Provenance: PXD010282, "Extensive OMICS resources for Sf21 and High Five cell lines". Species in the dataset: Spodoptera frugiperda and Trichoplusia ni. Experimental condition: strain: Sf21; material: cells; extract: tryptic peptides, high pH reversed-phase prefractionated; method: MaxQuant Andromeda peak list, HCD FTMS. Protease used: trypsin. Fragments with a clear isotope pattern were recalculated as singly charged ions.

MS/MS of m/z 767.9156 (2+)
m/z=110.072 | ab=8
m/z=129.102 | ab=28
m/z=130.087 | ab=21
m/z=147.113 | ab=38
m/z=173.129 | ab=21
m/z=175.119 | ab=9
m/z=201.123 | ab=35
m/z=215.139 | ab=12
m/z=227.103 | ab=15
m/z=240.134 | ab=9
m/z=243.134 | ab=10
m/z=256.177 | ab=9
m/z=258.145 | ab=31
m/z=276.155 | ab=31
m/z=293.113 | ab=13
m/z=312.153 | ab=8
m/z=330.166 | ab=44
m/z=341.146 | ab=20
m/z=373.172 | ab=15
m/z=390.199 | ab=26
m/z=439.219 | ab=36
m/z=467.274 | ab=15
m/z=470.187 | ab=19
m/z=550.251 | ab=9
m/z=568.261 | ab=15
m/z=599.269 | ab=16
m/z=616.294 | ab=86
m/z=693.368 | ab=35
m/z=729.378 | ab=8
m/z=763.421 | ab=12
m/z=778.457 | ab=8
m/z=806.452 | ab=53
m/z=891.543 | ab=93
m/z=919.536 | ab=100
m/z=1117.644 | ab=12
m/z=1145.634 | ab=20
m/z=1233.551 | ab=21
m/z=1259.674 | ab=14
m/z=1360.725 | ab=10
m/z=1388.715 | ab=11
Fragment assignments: 147.11 is y1 +K, 276.16 is y2 +E, 390.20 is y3 +N, 616.29 is y5 +PE, 729.38 is y6 +I, 256.18 is b2 +RV, 467.27 is b4 +PN, 693.37 is b6 +PE, 806.45 is b7 +L, 919.54 is b8 +I, 1145.63 is b10 +PE, 1259.67 is b11 +N, 1388.72 is b12 +E, 129.10 is y1-H2O, 130.09 is y1-NH3, 258.15 is y2-H2O, 373.17 is y3-NH3, 599.27 is y5-NH3, 778.46 is a7, 891.54 is a8, 1117.64 is a10, 1360.73 is a12, 215.14 is internal-EL-CO, 227.10 is internal-PE, 243.13 is internal-EL, 341.15 is internal-NPE, 470.19 is internal-PENE
ID: RVPNPELIPENEK
How sure: confident
Other possibilities: none in contention
Monoisotopic mass: 1533.8151 Da
Share of listed intensity explained: 76%
Bond coverage: 8 of 12
Residues the ladder does not order: R1-V2, P3-N4, P5-E6, P9-E10